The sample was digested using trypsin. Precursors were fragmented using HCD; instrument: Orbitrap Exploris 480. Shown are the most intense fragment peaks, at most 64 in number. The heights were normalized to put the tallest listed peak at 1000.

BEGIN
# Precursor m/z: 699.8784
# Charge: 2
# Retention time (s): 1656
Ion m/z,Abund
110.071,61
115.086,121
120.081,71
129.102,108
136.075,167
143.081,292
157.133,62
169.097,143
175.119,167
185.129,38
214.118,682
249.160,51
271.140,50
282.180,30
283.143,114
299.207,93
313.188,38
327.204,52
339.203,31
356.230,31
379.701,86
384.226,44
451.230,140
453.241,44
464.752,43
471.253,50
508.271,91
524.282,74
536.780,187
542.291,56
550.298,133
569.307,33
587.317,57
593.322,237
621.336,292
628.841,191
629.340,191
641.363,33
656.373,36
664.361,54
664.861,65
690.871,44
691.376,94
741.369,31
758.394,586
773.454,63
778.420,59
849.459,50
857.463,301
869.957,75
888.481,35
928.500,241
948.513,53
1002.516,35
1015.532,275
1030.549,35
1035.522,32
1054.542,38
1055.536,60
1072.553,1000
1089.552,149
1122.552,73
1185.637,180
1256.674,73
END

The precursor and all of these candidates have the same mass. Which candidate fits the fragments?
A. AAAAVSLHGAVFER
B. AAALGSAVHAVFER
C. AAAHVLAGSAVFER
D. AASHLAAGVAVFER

B - AAALGSAVHAVFER. Matched fragment ions of the b and y series: 20 for A, 26 for B, 15 for C and 11 for D.

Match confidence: very high, 99%
Peak labels: 110.071 [Imm-H]; 115.086 [a2]; 120.081 [Imm-F]; 143.081 [b2]; 157.133 [internal AL-CO]; 175.119 [y1]; 185.129 [internal AL]; 214.118 [b3]; 299.207 [a4]; 313.188 [internal AALG]; 327.204 [b4]; 356.230 [a5]; 384.226 [b5]; 451.230 [y3]; 453.241 [b6-H2O]; 464.752 [y8++]; 471.253 [b6]; 508.271 [y9++]; 524.282 [b7-H2O]; 536.780 [y10++]; 542.291 [b7]; 550.298 [y4]; 593.322 [y11++]; 621.336 [y5]; 628.841 [y12++]; 629.340 [y12++ iso1]; 641.363 [b8]; 664.361 [y13++]; 664.861 [y13++ iso1]; 690.871 [precursor-H2O++]; 741.369 [y6-NH3]; 758.394 [y6]; 778.420 [b9]; 849.459 [b10]; 857.463 [y7]; 928.500 [y8]; 1015.532 [y9]; 1054.542 [y10-H2O]; 1055.536 [y10-NH3]; 1072.553 [y10]; 1185.637 [y11]; 1256.674 [y12]